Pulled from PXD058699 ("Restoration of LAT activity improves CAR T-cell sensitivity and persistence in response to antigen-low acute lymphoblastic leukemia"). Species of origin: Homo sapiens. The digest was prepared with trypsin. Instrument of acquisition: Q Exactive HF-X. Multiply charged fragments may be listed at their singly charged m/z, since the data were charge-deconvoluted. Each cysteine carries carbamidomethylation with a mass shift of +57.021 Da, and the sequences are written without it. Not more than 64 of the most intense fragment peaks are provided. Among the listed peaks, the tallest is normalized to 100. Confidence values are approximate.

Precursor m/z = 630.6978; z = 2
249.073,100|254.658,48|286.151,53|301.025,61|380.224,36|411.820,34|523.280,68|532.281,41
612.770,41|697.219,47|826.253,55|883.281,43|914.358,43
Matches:
1) RET[Phospho]DDEGEDD, almost certain, 99%
Modifications: phosphorylation on T3
Theoretical neutral mass: 1259.3827 Da
Precursor mass error: -1.3 ppm
Explained intensity: 51%
Bond coverage: 5 of 9
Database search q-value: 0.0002
Protein match: Acidic leucine-rich nuclear phosphoprotein 32 family member B (ANP32B, Q92688)
Protein positions: 242-251
Taxon: Homo sapiens
Stretches of unproven order: R1-E2, T3-D5
Fragment matches:
249.073,100 y2|254.658,48 n/a|286.151,53 b2|301.025,61 n/a|380.224,36 n/a|411.820,34 n/a|523.280,68 n/a|532.281,41 n/a
612.770,41 n/a|697.219,47 b5|826.253,55 b6|883.281,43 b7|914.358,43 b8-H3PO4